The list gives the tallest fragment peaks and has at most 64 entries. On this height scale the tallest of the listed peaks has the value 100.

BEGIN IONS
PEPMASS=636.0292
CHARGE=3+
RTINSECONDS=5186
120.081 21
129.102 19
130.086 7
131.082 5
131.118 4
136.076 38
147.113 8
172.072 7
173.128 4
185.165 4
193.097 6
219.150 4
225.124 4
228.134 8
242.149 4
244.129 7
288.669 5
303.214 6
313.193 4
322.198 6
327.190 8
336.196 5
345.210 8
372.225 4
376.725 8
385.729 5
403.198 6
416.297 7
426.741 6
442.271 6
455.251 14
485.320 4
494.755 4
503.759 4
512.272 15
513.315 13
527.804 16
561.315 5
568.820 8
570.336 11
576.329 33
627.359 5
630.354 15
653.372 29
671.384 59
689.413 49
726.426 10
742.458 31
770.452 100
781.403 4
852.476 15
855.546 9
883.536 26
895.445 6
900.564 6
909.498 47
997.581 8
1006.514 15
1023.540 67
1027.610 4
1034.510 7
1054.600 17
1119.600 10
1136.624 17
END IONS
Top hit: [+57.0215]-SRLVGTVLNGYLC[+57.0215]LRK
Assignment confidence: 0.60
Assigned peaks:
129.102,y1-H2O
130.086,y1-NH3
136.076,imm. Y
147.113,y1
172.072,internal NG
228.134,internal LN
288.669,y4++
303.214,y2
327.190,b6-H2O++
336.196,b6++
345.210,y5++
376.725,b7-H2O++
385.729,b7++
416.297,y3
426.741,y6++
442.271,b8++
455.251,y7++
485.320,a4
503.759,y8-NH3++
512.272,y8++
513.315,b4
527.804,b10++
568.820,y9++
570.336,b5
576.329,y4
630.354,p-NH3+++
653.372,b6-H2O
671.384,b6
689.413,y5
742.458,a7
770.452,b7
852.476,y6
855.546,a8
883.536,b8
909.498,y7
997.581,b9
1006.514,y8-NH3
1023.540,y8
1054.600,b10
1119.600,y9-NH3
1136.624,y9

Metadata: The protein sample was treated with trypsin for digestion. Mass spectrometer: Orbitrap Exploris 480. Fragmentation method: HCD.